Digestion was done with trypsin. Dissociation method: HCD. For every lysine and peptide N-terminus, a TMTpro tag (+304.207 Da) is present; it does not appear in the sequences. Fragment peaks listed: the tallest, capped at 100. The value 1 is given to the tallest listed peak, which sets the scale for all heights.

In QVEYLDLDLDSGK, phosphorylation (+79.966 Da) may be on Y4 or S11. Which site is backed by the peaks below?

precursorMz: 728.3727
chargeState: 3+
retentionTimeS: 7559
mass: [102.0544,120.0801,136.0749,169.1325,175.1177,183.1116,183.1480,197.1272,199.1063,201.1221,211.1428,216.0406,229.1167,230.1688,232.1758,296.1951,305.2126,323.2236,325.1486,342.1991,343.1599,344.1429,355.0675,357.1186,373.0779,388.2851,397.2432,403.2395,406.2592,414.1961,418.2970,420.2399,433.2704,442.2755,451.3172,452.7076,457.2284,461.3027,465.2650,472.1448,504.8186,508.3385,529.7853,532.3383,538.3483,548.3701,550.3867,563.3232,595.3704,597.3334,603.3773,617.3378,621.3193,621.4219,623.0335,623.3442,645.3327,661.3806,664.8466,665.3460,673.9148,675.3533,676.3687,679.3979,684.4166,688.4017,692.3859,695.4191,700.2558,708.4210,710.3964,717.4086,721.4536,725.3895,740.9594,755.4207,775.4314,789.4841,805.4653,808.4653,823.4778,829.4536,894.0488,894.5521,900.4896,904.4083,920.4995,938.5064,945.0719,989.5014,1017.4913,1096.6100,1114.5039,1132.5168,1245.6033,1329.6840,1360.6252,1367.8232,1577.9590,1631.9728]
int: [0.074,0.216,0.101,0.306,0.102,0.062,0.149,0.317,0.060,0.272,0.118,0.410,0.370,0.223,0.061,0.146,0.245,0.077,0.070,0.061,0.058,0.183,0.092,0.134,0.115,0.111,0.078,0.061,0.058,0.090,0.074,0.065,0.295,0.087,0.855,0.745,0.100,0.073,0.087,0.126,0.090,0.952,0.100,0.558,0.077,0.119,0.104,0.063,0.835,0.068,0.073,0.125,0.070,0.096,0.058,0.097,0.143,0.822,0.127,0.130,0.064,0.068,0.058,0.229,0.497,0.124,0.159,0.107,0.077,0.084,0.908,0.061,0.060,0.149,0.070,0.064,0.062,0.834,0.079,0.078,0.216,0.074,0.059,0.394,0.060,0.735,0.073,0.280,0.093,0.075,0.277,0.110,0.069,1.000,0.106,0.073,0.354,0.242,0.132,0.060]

The modification is assigned to Y4: QVEY(+79.97)LDLDLDSGK. Placement on Y4 fits y3 at 595.3704, y4 at 710.3964 and b6 at 1132.5168; placement on S11 does not.

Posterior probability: 99%
Peak identities: 451.3172 [y1] | 508.3385 [y2] | 595.3704 [y3] | 710.3964 [y4] | 823.4778 [y5] | 938.5064 [y6] | 433.2704 [b1] | 532.3383 [b2] | 661.3806 [b3] | 904.4083 [b4] | 1017.4913 [b5] | 1132.5168 [b6] | 1245.6033 [b7] | 1360.6252 [b8] | 692.3859 [y4-H2O] | 805.4653 [y5-H2O] | 403.2395 [y5-H2O^2+] | 920.4995 [y6-H2O] | 1114.5039 [b6-H2O] | 989.5014 [a5] | 201.1221 [int(VE-CO)] | 229.1167 [int(VE)] | 342.1991 [int(LDL)] | 344.1429 [int(DLD)] | 355.0675 [int(EY(+79.97)-H2O)] | 357.1186 [int(Y(+79.97)L)] | 373.0779 [int(EY(+79.97))] | 457.2284 [int(LDLD)] | 472.1448 [int(VEY(+79.97))] | 102.0544 [Imm-E] | 136.0749 [Imm-Y] | 216.0406 [Imm-Y(ph)] | 305.2126 [whole tag]